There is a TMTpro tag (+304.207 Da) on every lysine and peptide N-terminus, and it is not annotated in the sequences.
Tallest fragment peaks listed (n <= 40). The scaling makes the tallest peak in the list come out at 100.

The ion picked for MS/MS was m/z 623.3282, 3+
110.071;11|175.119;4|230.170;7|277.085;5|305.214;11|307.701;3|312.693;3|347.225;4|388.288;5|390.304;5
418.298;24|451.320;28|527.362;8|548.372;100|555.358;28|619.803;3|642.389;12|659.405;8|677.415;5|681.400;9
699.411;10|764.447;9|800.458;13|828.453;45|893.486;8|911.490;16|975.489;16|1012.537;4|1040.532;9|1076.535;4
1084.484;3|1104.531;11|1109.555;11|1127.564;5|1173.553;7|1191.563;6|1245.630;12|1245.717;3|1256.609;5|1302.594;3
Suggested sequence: LHSGEM(ox)ESEPK (prob. 99%)
Mods: oxidation on M6; Theoretical neutral mass: 1866.9643 Da; Mass error: -0.8 ppm; Share of listed intensity explained: 88%; Bond coverage: 10 of 10; Source protein: Vascular cell adhesion protein 1 (Vcam1, P29533); Location: 487-497; Residues the ladder does not order: none
Peaks accounted for: imm(H) = 110.071, internal EM(ox) = 277.085, whole tag = 305.214, b3-H2O²⁺ = 312.693, a1 = 390.304, b1 = 418.298, y1 = 451.320, a2 = 527.362, y2 = 548.372, b2 = 555.358, b3 = 642.389, y3-H2O = 659.405, y3 = 677.415, b4-H2O = 681.400, b4 = 699.411, y4 = 764.447, a5 = 800.458, b5 = 828.453, y5 = 893.486, b6-CH4SO = 911.490, b6 = 975.489, y6 = 1040.532, a7 = 1076.535, b7 = 1104.531, b8-CH4SO = 1127.564, b8-H2O = 1173.553, b8 = 1191.563, b9-CH4SO = 1256.609, b9-H2O = 1302.594

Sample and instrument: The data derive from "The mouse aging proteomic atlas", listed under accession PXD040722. The sample was prepared from Mus musculus. The digesting enzyme was trypsin. The mass spectrometer was Orbitrap Fusion Lumos.